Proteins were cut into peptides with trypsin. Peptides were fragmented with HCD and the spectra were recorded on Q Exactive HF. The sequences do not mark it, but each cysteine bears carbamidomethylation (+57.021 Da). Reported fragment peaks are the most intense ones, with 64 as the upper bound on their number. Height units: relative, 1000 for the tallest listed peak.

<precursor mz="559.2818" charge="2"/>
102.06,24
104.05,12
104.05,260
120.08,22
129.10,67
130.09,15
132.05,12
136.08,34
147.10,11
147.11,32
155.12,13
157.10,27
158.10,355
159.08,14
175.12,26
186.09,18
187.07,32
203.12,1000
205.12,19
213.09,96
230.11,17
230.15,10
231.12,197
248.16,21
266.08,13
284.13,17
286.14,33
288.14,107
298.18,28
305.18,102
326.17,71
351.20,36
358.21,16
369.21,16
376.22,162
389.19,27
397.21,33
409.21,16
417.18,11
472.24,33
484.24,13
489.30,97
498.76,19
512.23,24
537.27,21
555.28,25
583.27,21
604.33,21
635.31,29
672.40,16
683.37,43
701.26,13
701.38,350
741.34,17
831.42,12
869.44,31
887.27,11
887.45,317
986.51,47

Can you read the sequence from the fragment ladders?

For precursor m/z 559.2818 and charge 2+: neutral mass 1116.549 Da.

From the C-terminus, the y series, with water plus one proton (19.018) as its origin:
y1 147.11: +128.09 = K
y2 248.16: +101.05 = T
y3 305.18: +57.02 = G
y4 376.22: +71.04 = A
y5 489.30: +113.08 = L/I
y6 604.33: +115.03 = D
y7 701.38: +97.05 = P
y ion 887.45: +186.07 = a gap that may be W, or A + D, or E + G (this step gives no order)
y ion 986.51: +99.06 = V
Remaining mass between the last y ion and MH+: 131.05 = M

Starting from a proton (1.007), the b series reads from the N-terminus:
b2 231.12: +230.11 = a gap that may be M + V (this step gives no order)
b3 288.14: +57.02 = G
b4 417.18: +129.04 = E

With a calculated mass of 1116.549 Da, MVGEPDIAGTK is the matched peptide. Note that the steps do not separate L from I.

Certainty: 99%
Peaks accounted for:
imm E	102.06
imm M	104.05
y(1)-H2O	129.10
y(1)-NH3	130.09
y(1)	147.11
VG internal	157.10
GT internal	159.08
GE internal	187.07
a(2)	203.12
PD internal	213.09
AGT internal	230.11
y(2)-H2O	230.15
b(2)	231.12
y(2)	248.16
GEP internal	284.13
VGE internal	286.14
b(3)	288.14
y(3)	305.18
PDI internal	326.17
y(7)^2	351.20
y(4)-H2O	358.21
y(4)	376.22
a(4)	389.19
PDIA internal	397.21
b(4)	417.18
y(5)	489.30
PDIAGT internal	555.28
y(6)	604.33
y(7)-H2O	683.37
y(7)	701.38
y(9)-H2O	869.44
y(9)	887.45
y(10)	986.51